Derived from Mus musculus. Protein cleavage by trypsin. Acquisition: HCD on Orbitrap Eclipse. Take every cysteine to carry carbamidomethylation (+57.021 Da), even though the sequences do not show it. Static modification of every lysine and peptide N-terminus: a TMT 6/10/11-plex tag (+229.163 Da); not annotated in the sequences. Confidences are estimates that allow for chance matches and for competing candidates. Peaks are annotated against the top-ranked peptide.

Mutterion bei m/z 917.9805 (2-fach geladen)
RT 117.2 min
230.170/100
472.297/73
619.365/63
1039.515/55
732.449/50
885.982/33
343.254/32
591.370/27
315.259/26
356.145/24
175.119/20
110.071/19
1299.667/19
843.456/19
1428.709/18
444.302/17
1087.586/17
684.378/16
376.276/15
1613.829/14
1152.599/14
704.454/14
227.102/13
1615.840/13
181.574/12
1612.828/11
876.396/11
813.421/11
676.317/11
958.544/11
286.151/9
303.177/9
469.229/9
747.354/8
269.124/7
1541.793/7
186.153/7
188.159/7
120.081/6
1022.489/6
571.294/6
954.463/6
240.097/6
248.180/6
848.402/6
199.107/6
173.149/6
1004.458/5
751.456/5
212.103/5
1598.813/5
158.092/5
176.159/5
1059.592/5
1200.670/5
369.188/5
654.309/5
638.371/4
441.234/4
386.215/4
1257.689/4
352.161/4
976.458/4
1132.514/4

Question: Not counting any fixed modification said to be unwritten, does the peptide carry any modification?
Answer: Yes: oxidation on M11.

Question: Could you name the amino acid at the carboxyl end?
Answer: R (arginine).

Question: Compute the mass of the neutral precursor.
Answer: 1833.946 Da, i.e. (m/z − 1.00728) × 2.

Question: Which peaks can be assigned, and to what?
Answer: 175.119 y1 +R, 303.177 y2 +Q, 343.254 b1 +L, 472.297 b2 +E, 619.365 b3 +F, 732.449 b4 +L, 958.544 b6 +PE, 1087.586 b7 +E, 1200.670 b8 +I, 1257.689 b9 +G, 158.092 y1-NH3, 286.151 y2-NH3, 386.215 y3-CH4SO, 571.294 y5-CH4SO, 684.378 y6-CH4SO, 813.421 y7-CH4SO, 1039.515 y9-CH4SO, 1152.599 y10-CH4SO, 1299.667 y11-CH4SO, 1428.709 y12-CH4SO, 315.259 a1, 444.302 a2, 591.370 a3, 704.454 a4, 1059.592 a7, 885.982 precursor-CH4SO^2, 356.145 int. PEE, 469.229 int. LPEE, 654.309 int. PEEIGQ, 120.081 Imm-F, 230.170 intact tag

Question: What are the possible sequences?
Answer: LEFLPEEIGQM[+15.9949]QR (confidence 0.99)

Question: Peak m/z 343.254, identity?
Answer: That's b1 at m/z 343.254, in other words the first residue (L), charge 1+.